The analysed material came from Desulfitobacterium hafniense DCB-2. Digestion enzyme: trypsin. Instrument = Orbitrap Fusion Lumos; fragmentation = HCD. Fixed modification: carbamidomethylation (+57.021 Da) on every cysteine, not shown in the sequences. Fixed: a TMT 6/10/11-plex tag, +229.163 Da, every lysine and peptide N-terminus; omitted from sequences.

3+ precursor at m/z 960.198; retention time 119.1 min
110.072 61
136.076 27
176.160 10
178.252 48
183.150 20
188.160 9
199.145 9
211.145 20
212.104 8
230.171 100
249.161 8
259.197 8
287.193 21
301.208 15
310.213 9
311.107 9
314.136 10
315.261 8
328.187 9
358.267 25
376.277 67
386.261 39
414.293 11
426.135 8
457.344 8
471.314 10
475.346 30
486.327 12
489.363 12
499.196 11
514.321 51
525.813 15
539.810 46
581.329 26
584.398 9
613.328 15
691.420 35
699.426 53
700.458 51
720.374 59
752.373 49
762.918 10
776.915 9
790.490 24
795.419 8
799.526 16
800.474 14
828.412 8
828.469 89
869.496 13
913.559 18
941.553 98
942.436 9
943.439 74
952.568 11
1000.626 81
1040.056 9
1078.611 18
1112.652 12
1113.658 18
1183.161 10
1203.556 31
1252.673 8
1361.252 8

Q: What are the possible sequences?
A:
  ALGLDELHM[Oxidation]YDIYVPIVSEVK [99%]

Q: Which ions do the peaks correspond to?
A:
imm H	110.072
imm Y	136.076
int. PI-CO	183.150
int. PI	211.145
tag ion	230.171
b1	301.208
int. VPI	310.213
int. M[Oxidation]Y	311.107
y1-H2O	358.267
y1	376.277
b2	414.293
int. M[Oxidation]YD	426.135
b3	471.314
y2	475.346
b8++	539.810
b4	584.398
b9++	613.328
y4	691.420
b5	699.426
b11++	752.373
y5	790.490
a6	800.474
b6	828.469
a7	913.559
b7	941.553
y7	1000.626
b8	1078.611

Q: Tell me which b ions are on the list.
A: b1, b2, b3, b4, b5, b6, b7, b8, b9 and b11.

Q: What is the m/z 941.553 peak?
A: The ion b7 accounts for m/z 941.553: the first 7 residues (ALGLDEL), charge 1+.

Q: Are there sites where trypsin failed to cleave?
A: There are none.